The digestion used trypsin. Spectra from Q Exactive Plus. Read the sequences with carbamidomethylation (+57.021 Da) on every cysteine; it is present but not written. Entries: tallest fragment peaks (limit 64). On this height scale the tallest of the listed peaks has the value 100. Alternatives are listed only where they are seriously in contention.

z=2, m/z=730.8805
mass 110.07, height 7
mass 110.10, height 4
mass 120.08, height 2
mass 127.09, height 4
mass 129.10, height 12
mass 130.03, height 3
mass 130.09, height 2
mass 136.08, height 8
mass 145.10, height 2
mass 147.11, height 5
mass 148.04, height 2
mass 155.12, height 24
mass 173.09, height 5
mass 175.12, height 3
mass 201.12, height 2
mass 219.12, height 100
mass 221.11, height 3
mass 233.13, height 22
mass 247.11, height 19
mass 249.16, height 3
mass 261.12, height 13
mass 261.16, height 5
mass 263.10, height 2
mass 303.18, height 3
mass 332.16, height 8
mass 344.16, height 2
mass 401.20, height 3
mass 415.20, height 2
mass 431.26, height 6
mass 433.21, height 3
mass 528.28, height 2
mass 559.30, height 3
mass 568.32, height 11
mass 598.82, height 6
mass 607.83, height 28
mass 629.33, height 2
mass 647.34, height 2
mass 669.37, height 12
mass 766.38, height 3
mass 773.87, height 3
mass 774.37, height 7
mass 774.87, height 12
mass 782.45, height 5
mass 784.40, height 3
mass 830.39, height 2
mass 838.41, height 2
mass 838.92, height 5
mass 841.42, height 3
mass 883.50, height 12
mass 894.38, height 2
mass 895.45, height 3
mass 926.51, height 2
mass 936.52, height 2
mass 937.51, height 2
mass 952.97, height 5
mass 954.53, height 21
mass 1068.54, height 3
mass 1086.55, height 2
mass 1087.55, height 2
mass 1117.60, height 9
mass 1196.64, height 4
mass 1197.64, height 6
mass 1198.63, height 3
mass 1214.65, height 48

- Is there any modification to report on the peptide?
  Yes: oxidation on M1.

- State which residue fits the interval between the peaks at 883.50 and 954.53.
  Observed 71.03, residue mass 71.04, matched to alanine (A).

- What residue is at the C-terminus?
  Lysine [K].

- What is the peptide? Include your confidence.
  M(ox)VPYATLTHGLNK - very high

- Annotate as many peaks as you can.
  y1: 147.11
y2: 261.16
y4: 431.26
y5: 568.32
y6: 669.37
y7: 782.45
y8: 883.50
y9: 954.53
y10: 1117.60
y10(2+): 559.30
y11: 1214.65
y11(2+): 607.83
b2: 247.11
b3: 344.16
y1-H2O: 129.10
y1-NH3: 130.09
y9-H2O: 936.52
y9-NH3: 937.51
y11-H2O: 1196.64
y11-H2O(2+): 598.82
a2: 219.12
int AT-CO: 145.10
int AT: 173.09
int PY-CO: 233.13
int PY: 261.12
int PYA: 332.16
int PYAT: 433.21
int PYATLT: 647.34
imm. H: 110.07
imm. Y: 136.08
y11-H2O M+1: 1197.64

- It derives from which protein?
  AAEL003110-PA (AaeL_AAEL003110, Q17GD7), residues 761 to 773.

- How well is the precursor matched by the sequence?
  The calculated m/z comes out at 730.8819, for an error of -2.0 ppm.

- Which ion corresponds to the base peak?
  Ion a2 is the peak at m/z 219.12: the first 2 residues (MV), charge 1+, minus CO.